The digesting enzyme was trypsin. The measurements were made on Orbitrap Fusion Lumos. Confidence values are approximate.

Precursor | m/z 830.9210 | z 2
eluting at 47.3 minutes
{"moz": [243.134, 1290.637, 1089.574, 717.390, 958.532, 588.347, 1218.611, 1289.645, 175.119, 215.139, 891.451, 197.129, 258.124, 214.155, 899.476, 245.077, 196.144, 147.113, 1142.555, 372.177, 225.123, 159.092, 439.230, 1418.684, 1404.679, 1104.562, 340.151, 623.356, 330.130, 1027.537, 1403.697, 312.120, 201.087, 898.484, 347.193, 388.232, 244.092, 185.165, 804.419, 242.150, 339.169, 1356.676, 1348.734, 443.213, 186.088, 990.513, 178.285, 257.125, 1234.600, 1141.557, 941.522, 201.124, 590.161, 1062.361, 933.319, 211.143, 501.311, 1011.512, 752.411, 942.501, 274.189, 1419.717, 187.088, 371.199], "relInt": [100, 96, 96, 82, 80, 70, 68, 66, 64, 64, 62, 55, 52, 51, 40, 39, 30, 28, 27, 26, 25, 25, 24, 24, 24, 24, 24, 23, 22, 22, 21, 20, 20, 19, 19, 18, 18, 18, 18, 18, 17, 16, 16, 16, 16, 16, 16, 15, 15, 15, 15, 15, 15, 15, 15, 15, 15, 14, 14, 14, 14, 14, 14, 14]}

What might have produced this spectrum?
LEEAEMQIESLNVR
Confidence: 90%

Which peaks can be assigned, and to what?
175.119,y1
274.189,y2
388.232,y3
501.311,y4
588.347,y5
717.390,y6
958.532,y8
1089.574,y9
1218.611,y10
1289.645,y11
1418.684,y12
243.134,b2
372.177,b3
443.213,b4
225.123,b2-H2O
215.139,a2
201.087,int. EA
201.124,int. SL
214.155,int. QI-CO
242.150,int. QI
312.120,int. EEA-H2O
330.130,int. EEA
1290.637,y11 iso1

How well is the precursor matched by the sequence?
Theoretical m/z = 830.9142, thus error = +8.2 ppm.

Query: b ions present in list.
b2, b3 and b4.